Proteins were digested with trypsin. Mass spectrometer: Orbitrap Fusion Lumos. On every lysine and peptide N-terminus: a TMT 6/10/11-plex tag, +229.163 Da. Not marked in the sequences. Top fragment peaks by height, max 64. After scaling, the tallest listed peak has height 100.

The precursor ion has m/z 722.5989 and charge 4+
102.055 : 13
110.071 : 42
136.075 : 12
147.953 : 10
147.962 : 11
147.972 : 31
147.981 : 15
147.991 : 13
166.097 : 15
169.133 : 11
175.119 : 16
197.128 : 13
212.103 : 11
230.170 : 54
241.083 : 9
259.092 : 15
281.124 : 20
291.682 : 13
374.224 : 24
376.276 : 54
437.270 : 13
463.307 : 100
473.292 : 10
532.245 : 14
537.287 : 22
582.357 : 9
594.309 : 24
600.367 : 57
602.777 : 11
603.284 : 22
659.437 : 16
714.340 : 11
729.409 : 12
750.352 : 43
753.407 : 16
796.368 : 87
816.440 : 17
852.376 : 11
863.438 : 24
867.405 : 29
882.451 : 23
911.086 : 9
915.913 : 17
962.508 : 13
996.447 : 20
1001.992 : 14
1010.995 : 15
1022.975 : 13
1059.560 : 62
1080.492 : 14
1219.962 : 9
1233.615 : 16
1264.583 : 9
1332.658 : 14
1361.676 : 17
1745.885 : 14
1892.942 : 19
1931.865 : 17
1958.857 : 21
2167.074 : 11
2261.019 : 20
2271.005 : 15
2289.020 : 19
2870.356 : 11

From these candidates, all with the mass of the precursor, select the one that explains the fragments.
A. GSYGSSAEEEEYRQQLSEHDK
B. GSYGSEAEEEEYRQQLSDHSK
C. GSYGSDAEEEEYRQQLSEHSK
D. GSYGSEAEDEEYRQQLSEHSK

C. Matches among the b and y ions: 4 for A, 6 for B, 13 for C and 10 for D.

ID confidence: 99%
Explained peaks: y1 at 376.276, y2 at 463.307, y3 at 600.367, y4 at 729.409, y5 at 816.440, y14^2 at 1010.995, b2 at 374.224, b3 at 537.287, b4 at 594.309, b6 at 796.368, b7 at 867.405, b8 at 996.447, b15 at 1958.857, y3-18 at 582.357, y3-18^2 at 291.682, y14-18^2 at 1001.992, b18-17 at 2271.005, int EE-18 at 241.083, int EE at 259.092, immonium E at 102.055, immonium H at 110.071, immonium Y at 136.075, whole tag at 230.170